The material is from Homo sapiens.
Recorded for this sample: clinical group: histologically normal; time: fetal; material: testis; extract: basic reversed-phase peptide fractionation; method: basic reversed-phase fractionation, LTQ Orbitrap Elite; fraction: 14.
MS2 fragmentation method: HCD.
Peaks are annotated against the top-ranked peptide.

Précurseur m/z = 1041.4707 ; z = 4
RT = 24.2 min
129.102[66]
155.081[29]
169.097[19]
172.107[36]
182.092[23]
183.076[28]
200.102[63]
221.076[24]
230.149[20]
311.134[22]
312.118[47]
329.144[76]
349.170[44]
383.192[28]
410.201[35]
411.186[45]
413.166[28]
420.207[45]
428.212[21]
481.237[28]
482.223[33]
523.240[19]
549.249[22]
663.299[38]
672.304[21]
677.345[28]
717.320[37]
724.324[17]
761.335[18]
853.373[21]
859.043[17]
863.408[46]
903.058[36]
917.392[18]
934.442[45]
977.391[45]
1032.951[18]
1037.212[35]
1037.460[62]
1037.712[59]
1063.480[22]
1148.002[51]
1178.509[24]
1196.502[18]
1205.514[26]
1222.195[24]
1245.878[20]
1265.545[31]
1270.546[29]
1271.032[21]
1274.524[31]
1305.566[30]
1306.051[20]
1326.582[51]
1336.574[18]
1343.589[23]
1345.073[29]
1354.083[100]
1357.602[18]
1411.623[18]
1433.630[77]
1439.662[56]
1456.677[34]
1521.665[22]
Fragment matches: 221.08: y2, 349.17: y3, 420.21: y4, 549.25: y5, 677.35: y6, 863.41: y8, 934.44: y9, 1063.48: y10, 1178.51: y11, 1265.55: y12, 1336.57: y13, 1433.63: y14, 717.32: y14^2, 1148.00: y22^2, 1205.51: y23^2, 1305.57: y25^2, 1354.08: y26^2, 903.06: y26^3, 1222.20: y34^3, 1245.88: y35^3, 200.10: b2, 329.14: b3, 428.21: b4, 1343.59: b12, 672.30: b12^2, 1456.68: b13, 523.24: y10-H2O^2, 1196.50: y23-H2O^2, 1345.07: y26-H2O^2, 182.09: b2-H2O, 183.08: b2-NH3, 311.13: b3-H2O, 312.12: b3-NH3, 410.20: b4-H2O, 411.19: b4-NH3, 481.24: b5-H2O, 482.22: b5-NH3, 724.32: b7-NH3, 1326.58: b12-NH3, 663.30: b12-H2O^2, 1439.66: b13-NH3, 172.11: a2, 1037.21: prec-NH3^4, 169.10: internal-PA, 230.15: internal-TK, 413.17: internal-PAEN(deam), 1037.46: prec-NH3^4 isotope, 1037.71: prec-NH3^4 2nd isotope
Proposed peptide: QAEVANQETKEDLPAEN(deam)GETKTEESPASDEAGEKEAKSD
Probability: 0.99
Modified residues: deamidation on N17
Theoretical neutral mass: 4161.8469 Da
Precursor mass error: +1.6 ppm
From protein: Non-histone chromosomal protein HMG-14 (HMGN1, P05114)
Residues: 62-100
Species: Homo sapiens